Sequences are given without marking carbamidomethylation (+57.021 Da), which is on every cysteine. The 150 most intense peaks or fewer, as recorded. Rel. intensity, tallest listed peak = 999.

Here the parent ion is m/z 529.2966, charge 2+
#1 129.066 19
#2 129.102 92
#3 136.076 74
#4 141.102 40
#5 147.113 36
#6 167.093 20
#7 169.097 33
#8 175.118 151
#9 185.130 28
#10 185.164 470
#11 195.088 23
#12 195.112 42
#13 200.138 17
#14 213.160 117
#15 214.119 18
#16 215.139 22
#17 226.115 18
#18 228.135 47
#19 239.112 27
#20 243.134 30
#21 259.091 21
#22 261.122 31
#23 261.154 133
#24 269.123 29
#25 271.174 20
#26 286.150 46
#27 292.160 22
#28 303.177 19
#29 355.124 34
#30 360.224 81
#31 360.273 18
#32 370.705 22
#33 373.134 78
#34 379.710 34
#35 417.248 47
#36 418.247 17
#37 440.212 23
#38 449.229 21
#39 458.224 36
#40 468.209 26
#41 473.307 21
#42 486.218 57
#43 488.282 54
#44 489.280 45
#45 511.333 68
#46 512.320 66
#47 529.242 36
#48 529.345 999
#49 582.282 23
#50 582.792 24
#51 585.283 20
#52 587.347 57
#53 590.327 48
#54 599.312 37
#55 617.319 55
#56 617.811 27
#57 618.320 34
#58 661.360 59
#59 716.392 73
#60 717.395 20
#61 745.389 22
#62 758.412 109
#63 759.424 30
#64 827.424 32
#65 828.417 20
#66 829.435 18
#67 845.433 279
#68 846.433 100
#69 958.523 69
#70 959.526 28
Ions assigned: 147.11 is y1, 261.15 is y2, 360.22 is y3, 473.31 is y4, 587.35 is y5, 716.39 is y6, 845.43 is y7, 958.52 is y8, 213.16 is b2, 585.28 is b5, 129.10 is y1-18, 827.42 is y7-18, 185.16 is a2, 200.14 is int NI-28, 214.12 is int VN, 215.14 is int IE-28, 228.14 is int NI, 243.13 is int IE, 259.09 is int EE, 355.12 is int EEN-18, 373.13 is int EEN, 486.22 is int IEEN, 717.40 is y6+i, 846.43 is y7+i, 959.53 is y8+i
Likeliest peptide: VIEENIVNK [secure, 99%]
Mods: none
Chemical formula: C46H80N12O16
Theoretical neutral mass: 1056.5815 Da
Precursor error: -2.7 ppm
Intensity explained: 42%
Bond coverage: 8 of 8
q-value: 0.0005
Precursor neutral mass: 1056.579 Da

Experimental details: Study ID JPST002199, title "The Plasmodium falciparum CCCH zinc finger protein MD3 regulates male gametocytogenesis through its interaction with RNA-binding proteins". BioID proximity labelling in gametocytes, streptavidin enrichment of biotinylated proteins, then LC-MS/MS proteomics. The sample: organism: Plasmodium falciparum. The enzyme used for digestion was trypsin. Peptide fragmentation: HCD.